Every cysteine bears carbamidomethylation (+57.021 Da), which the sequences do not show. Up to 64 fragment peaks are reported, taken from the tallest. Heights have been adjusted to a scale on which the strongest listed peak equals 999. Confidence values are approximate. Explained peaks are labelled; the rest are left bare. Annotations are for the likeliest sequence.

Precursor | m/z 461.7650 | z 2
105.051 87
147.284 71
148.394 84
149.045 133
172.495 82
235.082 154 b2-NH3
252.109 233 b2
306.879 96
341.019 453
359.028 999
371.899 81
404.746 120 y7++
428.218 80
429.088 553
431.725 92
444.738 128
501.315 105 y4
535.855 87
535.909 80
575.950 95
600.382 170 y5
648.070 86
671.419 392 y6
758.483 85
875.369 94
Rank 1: NHAVVINR
Reliability: almost certain, 99%
Mods: none; Molecular formula: C39H67N15O11; Calculated monoisotopic mass: 921.5144 Da; Intensity explained: 25%; Neutral mass: 921.515 Da

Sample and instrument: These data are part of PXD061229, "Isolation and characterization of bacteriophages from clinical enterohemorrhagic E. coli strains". The sample: organism: Escherichia phage; strain: phi315; material: CsCl-purified phage particles; shiga toxin gene: absent. Digestion was done with trypsin. How were the spectra acquired? On Orbitrap Fusion Lumos, using HCD.